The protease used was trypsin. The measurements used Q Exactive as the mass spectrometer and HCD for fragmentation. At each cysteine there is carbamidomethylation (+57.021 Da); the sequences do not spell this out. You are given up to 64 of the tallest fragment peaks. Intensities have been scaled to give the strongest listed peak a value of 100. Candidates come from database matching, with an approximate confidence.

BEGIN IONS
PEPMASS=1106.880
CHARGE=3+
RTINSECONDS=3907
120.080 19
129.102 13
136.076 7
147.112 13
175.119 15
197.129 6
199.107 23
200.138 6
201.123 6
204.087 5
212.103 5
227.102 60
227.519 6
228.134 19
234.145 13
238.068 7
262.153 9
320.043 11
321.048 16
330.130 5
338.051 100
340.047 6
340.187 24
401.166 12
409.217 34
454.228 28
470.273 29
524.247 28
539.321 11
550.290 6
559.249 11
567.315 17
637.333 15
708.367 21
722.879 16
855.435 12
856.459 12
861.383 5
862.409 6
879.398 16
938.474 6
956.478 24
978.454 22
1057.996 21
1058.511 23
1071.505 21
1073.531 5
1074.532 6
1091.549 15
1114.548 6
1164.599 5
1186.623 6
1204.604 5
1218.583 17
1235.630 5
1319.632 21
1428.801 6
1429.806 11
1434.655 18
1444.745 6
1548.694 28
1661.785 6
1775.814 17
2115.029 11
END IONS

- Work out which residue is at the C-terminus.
  Arginine [R].

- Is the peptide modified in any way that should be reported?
  Yes, namely oxidation on M3.

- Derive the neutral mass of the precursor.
  Evaluating 3 × (m/z − 1.00728) gives 3317.618 Da.

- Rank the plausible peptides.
  VSM[+15.9949]ATASSQVLIPEINLNDTFDTFALDFSR - 99%

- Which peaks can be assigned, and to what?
    175.119 y1
  262.153 y2
  409.217 y3
  524.247 y4
  637.333 y5
  708.367 y6
  855.435 y7
  956.478 y8
  1071.505 y9
  1218.583 y10
  1319.632 y11
  1434.655 y12
  1548.694 y13
  1661.785 y14
  1775.814 y15
  2115.029 y18
  1057.996 y18^2+
  1114.548 y19^2+
  879.398 b9
  978.454 b10
  1091.549 b11
  1204.604 b12
  938.474 y8-H2O
  559.249 b6-H2O
  861.383 b9-H2O
  1073.531 b11-H2O
  1074.532 b11-NH3
  1186.623 b12-H2O
  199.107 internal PE-CO
  200.138 internal QV-CO
  227.102 internal PE
  228.134 internal QV
  340.187 internal IPE
  454.228 internal PEIN
  567.315 internal PEINL
  120.080 imm. F